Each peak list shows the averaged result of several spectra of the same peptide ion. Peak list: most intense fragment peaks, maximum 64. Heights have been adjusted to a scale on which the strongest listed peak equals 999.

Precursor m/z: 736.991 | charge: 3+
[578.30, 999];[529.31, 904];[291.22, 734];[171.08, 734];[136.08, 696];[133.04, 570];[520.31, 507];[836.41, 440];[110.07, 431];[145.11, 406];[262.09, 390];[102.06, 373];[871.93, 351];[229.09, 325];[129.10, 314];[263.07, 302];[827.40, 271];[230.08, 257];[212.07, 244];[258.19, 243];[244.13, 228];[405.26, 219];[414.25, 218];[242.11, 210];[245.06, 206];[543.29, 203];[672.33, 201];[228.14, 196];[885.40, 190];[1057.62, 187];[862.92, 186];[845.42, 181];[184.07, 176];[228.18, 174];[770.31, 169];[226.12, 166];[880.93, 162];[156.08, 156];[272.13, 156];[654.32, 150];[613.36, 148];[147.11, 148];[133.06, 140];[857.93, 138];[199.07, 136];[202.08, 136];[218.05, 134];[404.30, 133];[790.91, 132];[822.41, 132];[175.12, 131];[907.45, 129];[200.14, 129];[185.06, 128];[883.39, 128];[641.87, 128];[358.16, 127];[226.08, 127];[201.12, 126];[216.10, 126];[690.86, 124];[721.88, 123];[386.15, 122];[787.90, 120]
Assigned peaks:
m/z 258.19: b(1)
m/z 770.31: b(5)
m/z 883.39: b(6)
m/z 578.30: b(7) 2+
m/z 690.86: b(10) 2+
m/z 102.06: y(1)-H2O
m/z 262.09: y(2)-H2O
m/z 414.25: b(3)-H3PO4
m/z 543.29: b(4)-H3PO4
m/z 672.33: b(5)-H3PO4
m/z 1057.62: b(7)-H3PO4
m/z 529.31: b(7)-H3PO4 2+
m/z 613.36: b(9)-H3PO4 2+
m/z 641.87: b(10)-H3PO4 2+
m/z 721.88: b(11)-H3PO4 2+
m/z 845.42: b(13)-H3PO4 2+
m/z 885.40: b(13)-H2O 2+
m/z 880.93: b(14)-H3PO4 2+
m/z 226.12: internal PAG
m/z 386.15: internal PAGC(+57.02)
m/z 133.04: imm. C(cam)
m/z 145.11: intact tag
Peptide: (+144.10)-LSS(+79.97)EEIK(+144.10)PAGC(+57.02)C(+57.02)SAAC(+57.02)T
Match confidence: 60%
Close rivals: (+144.10)-LS(+79.97)SEEIK(+144.10)PAGC(+57.02)C(+57.02)SAAC(+57.02)T (confidence 40%)

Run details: Taxon: Plasmodium falciparum. Method used for fragmentation: HCD.